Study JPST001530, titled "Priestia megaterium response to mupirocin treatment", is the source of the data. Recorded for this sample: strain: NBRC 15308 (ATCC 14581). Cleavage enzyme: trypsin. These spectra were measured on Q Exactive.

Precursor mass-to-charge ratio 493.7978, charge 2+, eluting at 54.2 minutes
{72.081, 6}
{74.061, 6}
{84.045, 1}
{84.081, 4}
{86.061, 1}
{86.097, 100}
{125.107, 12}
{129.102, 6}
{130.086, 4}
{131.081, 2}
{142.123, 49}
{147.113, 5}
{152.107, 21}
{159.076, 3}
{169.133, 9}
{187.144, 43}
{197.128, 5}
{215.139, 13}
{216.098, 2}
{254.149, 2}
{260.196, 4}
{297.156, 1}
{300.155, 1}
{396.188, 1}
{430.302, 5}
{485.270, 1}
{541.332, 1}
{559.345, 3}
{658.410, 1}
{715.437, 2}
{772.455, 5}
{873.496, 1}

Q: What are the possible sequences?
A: {"LTGGVEGLLK": "confident, 99%"}

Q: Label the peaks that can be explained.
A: 72.081 -> immonium V, 74.061 -> immonium T, 84.045 -> immonium E-18, 84.081 -> immonium K-17, 86.097 -> immonium L/I, 129.102 -> y1-18, 130.086 -> y1-17, 131.081 -> internal TG-28, 147.113 -> y1, 159.076 -> internal TG, 187.144 -> a2, 197.128 -> b2-18, 215.139 -> b2, 216.098 -> internal TGG, 254.149 -> b3-18, 260.196 -> y2, 300.155 -> internal EGL, 430.302 -> y4, 541.332 -> y5-18, 559.345 -> y5, 658.410 -> y6, 715.437 -> y7, 772.455 -> y8, 873.496 -> y9

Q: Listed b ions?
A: b2.